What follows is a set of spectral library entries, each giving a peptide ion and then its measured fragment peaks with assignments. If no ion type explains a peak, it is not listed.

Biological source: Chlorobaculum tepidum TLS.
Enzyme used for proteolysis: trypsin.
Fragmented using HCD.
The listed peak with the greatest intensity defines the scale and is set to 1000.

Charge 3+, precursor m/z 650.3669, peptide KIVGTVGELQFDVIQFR
185.165;123 <int IV-CO>,
187.071;119 <int GE>,
201.123;148 <int TV>,
213.160;108 <int IV>,
235.107;92 <int FD-CO>,
242.149;173 <int LQ>,
263.102;105 <int FD>,
286.139;60 <int VGE>,
300.156;58 <int GEL>,
305.161;76 <y2-NH3>,
322.187;143 <y2>,
323.245;66 <b3-H2O>,
341.255;79 <b3>,
362.170;83 <int FDV>,
433.218;59 <y3-NH3>,
450.246;329 <y3>,
499.323;110 <b5>,
517.774;125 <y8-H2O^2>,
563.330;537 <y4>,
598.393;192 <b6>,
655.411;67 <b7>,
662.398;549 <y5>,
777.425;878 <y6>,
784.456;616 <b8>,
869.549;77 <a9>,
897.541;272 <b9>,
924.493;1000 <y7>,
1025.600;195 <b10>,
1035.531;171 <y8-NH3>,
1052.553;209 <y8>
ID confidence: 99%

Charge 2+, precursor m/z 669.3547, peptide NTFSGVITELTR
188.103;263 <a2>,
198.087;88 <b2-H2O>,
216.098;252 <b2>,
345.154;67 <b3-H2O>,
371.241;190 <y3-H2O>,
389.250;82 <y3>,
602.312;63 <y5-NH3>,
619.341;321 <y5>,
732.426;484 <y6>,
831.496;124 <y7>,
888.514;541 <y8>,
975.547;1000 <y9>,
1122.614;690 <y10>
ID confidence: 99%

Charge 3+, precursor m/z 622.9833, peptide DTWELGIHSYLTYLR
187.143;107 <int LT-CO>,
189.087;321 <a2>,
199.071;116 <b2-H2O>,
215.139;113 <int LT>,
217.081;180 <b2>,
300.155;118 <int ELG>,
316.128;145 <int WE>,
385.151;136 <b3-H2O>,
517.773;167 <y8-H2O^2>,
526.779;351 <y8^2>,
552.313;240 <y4>,
611.832;167 <y10^2>,
659.867;101 <y11-NH3^2>,
665.397;178 <y5>,
668.377;171 <y11^2>,
668.876;198 <y11^2 M+1>,
723.891;244 <y12-H2O^2>,
732.897;116 <y12^2>,
733.397;204 <y12^2 M+1>,
828.461;356 <y6>,
915.492;1000 <y7>,
1052.552;624 <y8>,
1222.662;207 <y10>
ID confidence: 99%

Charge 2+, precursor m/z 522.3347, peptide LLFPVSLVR
197.129;47 <int PV>,
199.181;449 <a2>,
217.134;44 <int FP-CO>,
227.175;365 <b2>,
245.128;39 <int FP>,
257.161;17 <y2-NH3>,
274.188;11 <y2>,
284.161;23 <int PVS>,
326.711;16 <y6-H2O^2>,
335.716;334 <y6^2>,
344.197;12 <int FPV>,
374.244;12 <b3>,
387.271;17 <y3>,
397.245;24 <int PVSL>,
409.250;99 <y7^2>,
457.278;11 <y4-NH3>,
474.304;216 <y4>,
496.312;11 <int PVSLV>,
573.372;172 <y5>,
652.413;17 <y6-H2O>,
653.398;31 <y6-NH3>,
670.425;1000 <y6>,
799.482;15 <y7-H2O>,
800.467;25 <y7-NH3>,
817.492;488 <y7>,
930.576;51 <y8>
ID confidence: 99%